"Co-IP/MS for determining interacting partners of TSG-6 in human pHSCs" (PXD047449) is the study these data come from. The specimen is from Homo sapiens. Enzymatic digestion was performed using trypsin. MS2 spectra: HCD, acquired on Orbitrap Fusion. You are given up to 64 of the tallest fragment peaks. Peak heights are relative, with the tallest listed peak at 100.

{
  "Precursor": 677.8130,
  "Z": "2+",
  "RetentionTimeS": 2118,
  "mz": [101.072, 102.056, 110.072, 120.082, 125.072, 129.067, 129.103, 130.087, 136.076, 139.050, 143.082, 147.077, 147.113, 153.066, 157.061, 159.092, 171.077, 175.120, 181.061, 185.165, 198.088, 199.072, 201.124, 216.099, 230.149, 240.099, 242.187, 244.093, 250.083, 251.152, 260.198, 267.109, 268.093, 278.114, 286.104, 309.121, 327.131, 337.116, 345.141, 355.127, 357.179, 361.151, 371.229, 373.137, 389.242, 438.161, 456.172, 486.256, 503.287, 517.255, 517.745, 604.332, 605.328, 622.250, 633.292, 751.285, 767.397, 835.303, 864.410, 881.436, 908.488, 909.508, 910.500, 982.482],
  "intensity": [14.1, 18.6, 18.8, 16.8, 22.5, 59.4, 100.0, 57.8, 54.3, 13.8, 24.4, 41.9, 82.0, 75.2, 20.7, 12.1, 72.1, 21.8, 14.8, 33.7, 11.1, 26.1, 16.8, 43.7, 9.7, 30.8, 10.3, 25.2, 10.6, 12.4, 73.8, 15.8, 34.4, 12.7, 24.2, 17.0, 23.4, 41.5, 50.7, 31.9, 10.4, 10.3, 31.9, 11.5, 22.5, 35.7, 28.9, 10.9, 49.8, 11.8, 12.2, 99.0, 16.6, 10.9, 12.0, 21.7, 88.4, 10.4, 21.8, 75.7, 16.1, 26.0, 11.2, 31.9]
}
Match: (pyro)-QSSSTNYTNELK - 99%
Chemical formula: C56H87N15O24; Theoretical neutral mass: 1353.6048 Da; Precursor error: +4.9 ppm; Bond coverage: 10 of 11; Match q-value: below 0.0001; Precursor neutral mass: 1353.611 Da; Order not shown by the fragments: Q1-S2
Identified fragments: 101.072 imm. Q, 102.056 imm. E, 129.103 y1-H2O+, 130.087 y1-NH3+, 136.076 imm. Y, 147.113 y1+, 171.077 a2+, 181.061 b2-H2O+, 198.088 internal TN-H2O, 199.072 b2+, 216.099 internal TN, 242.187 y2-H2O+, 244.093 internal NE, 260.198 y2+, 268.093 b3-H2O+, 278.114 internal NY, 286.104 b3+, 345.141 a4+, 355.127 b4-H2O+, 357.179 internal NEL, 371.229 y3-H2O+, 373.137 b4+, 389.242 y3+, 456.172 b5-H2O+, 486.256 y4-NH3+, 503.287 y4+, 604.332 y5+, 751.285 b7+, 767.397 y6+, 835.303 b8-NH3+, 864.410 y7-NH3+, 881.436 y7+, 982.482 y8+